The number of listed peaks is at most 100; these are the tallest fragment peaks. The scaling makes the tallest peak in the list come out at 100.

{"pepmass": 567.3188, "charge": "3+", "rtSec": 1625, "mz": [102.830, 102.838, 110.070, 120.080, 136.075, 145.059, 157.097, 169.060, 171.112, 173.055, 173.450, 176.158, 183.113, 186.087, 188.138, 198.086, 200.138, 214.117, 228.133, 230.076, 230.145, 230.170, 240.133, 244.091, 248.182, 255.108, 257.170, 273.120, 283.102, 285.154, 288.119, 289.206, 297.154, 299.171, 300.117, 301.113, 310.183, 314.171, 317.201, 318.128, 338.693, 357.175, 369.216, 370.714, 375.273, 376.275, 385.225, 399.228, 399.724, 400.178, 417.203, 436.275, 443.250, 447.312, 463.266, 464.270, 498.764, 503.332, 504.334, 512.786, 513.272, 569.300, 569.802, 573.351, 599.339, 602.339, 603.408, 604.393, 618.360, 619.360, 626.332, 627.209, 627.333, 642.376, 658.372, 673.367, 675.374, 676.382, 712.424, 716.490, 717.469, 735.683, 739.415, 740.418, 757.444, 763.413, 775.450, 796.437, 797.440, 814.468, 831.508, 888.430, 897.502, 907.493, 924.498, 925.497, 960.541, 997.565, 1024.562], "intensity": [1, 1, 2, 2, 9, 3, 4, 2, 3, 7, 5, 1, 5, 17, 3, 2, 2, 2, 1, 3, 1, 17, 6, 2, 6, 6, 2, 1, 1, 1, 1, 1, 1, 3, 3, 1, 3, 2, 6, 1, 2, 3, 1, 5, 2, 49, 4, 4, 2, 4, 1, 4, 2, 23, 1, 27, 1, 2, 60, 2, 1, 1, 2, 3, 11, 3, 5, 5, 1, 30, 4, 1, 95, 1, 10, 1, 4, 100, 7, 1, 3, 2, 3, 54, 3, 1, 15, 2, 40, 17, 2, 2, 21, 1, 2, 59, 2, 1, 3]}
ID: (+229.16)-SFYLGQVGN(+0.98)GAK(+229.16) (firm, 99%)
Chemical formula: C72[13C]8H124N16[15N]2O22 | Calculated mass: 1698.9347 Da | Explained intensity: 81% | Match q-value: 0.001 | Order not shown by the fragments: none
Annotation: 376.275 [y1+]; 447.312 [y2+]; 504.334 [y3+]; 619.360 [y4+]; 310.183 [y4++]; 676.382 [y5+]; 338.693 [y5++]; 775.450 [y6+]; 317.201 [b1+]; 464.270 [b2+]; 627.333 [b3+]; 740.418 [b4+]; 797.440 [b5+]; 925.497 [b6+]; 1024.562 [b7+]; 602.339 [y4-NH3+]; 907.493 [b6-H2O+]; 289.206 [a1+]; 436.275 [a2+]; 599.339 [a3+]; 712.424 [a4+]; 897.502 [a6+]; 145.059 [int. GN(+0.98)-CO]; 157.097 [int. VG]; 171.112 [int. LG]; 173.055 [int. GN(+0.98)]; 186.087 [int. GQ]; 200.138 [int. QV-CO]; 228.133 [int. QV]; 230.076 [int. GN(+0.98)G]; 244.091 [int. N(+0.98)GA]; 285.154 [int. GQV]; 299.171 [int. LGQ]; 301.113 [int. GN(+0.98)GA]; 120.080 [Imm-F]; 136.075 [Imm-Y]; 230.170 [cleaved tag]

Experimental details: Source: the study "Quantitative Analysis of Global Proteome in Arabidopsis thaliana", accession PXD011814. The sample was taken from Arabidopsis thaliana. Sample conditions: material: seedling. Proteolysis: trypsin. Instrument and fragmentation method: Q Exactive, HCD.